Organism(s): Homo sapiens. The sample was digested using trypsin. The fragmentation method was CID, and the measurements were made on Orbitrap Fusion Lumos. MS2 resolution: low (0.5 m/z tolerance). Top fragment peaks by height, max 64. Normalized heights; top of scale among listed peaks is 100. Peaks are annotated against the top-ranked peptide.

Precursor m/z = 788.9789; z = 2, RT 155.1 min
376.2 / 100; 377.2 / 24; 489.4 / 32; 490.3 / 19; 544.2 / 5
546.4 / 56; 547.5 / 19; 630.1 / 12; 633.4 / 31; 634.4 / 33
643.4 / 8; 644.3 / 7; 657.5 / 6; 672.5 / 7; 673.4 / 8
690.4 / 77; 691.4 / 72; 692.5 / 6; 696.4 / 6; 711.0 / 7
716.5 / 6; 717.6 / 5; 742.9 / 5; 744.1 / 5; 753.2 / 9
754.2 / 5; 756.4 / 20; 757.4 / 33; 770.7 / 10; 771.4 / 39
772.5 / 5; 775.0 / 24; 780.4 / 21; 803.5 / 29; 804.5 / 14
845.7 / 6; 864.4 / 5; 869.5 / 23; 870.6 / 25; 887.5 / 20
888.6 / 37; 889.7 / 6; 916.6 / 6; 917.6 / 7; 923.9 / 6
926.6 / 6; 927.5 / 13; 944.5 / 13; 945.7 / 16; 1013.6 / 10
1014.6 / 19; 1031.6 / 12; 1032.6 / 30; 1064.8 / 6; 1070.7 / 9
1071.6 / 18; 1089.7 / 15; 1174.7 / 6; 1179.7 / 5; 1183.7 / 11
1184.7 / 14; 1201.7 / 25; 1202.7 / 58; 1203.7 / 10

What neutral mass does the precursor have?
Multiplying (m/z − 1.00728) by 2 gives a neutral mass of 1575.943 Da.

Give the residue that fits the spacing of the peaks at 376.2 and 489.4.
The match is leucine or isoleucine (L/I): gap 113.2, residue mass 113.1.

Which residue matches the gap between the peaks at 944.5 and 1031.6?
For a gap of 87.1, the match is serine (S), with residue mass 87.0.

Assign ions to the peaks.
376.2: y1 +K(tmt), 489.4: y2 +L, 546.4: y3 +G, 633.4: y4 +S, 690.4: y5 +G, 803.5: y6 +I, 887.5: b8, 944.5: b9 +G, 1031.6: b10 +S, 1201.7: b12 +GL, 672.5: y5-H2O, 673.4: y5-NH3, 643.4: b6-H2O, 756.4: b7-H2O, 869.5: b8-H2O, 926.6: b9-H2O, 1013.6: b10-H2O, 1183.7: b12-H2O, 377.2: y1 isotope, 547.5: y3 isotope, 804.5: y6 isotope

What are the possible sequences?
#1 SVLVDFLIGSGLK(tmt) | 99%

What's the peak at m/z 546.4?
The annotation at m/z 546.4 is y3, which stands for the last 3 residues (GLK), charge 1+.